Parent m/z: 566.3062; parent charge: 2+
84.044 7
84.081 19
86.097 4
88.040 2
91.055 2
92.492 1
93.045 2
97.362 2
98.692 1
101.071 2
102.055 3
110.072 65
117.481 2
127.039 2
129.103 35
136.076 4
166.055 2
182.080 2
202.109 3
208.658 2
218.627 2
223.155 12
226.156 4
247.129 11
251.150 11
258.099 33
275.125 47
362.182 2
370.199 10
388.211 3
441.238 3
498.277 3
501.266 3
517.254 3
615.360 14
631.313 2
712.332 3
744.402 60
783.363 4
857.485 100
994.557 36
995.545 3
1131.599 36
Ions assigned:
m/z 615.360: y5
m/z 744.402: y6 +E
m/z 857.485: y7 +I
m/z 275.125: b2 +HH
m/z 388.211: b3 +I
m/z 517.254: b4 +E
m/z 370.199: b3-H2O
m/z 247.129: a2
m/z 1131.599: parent
m/z 223.155: internal-HI-CO
m/z 251.150: internal-HI
m/z 84.044: Imm-E-H2O
m/z 86.097: Imm-L/I
m/z 101.071: Imm-Q
m/z 102.055: Imm-E
m/z 110.072: Imm-H
Peptide candidates: {"HHIEAQQRL": "98%"}
Modified residues: none | Chemical formula: C48H78N18O14 | Monoisotopic mass: 1130.5945 Da | Source protein: Probable E3 ubiquitin-protein ligase HERC1 (HERC1, Q15751) | Order taken from the database: A5-L9

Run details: organism=Homo sapiens. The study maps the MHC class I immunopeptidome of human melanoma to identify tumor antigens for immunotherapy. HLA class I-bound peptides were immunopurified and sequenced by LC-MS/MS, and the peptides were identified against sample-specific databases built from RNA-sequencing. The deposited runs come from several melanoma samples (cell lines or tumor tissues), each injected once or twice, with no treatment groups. Recorded for this sample: extract: MHC class I immunoprecipitated peptides. The peptides went into the measurement without being digested by a protease. Note that the instrument was orbitrap.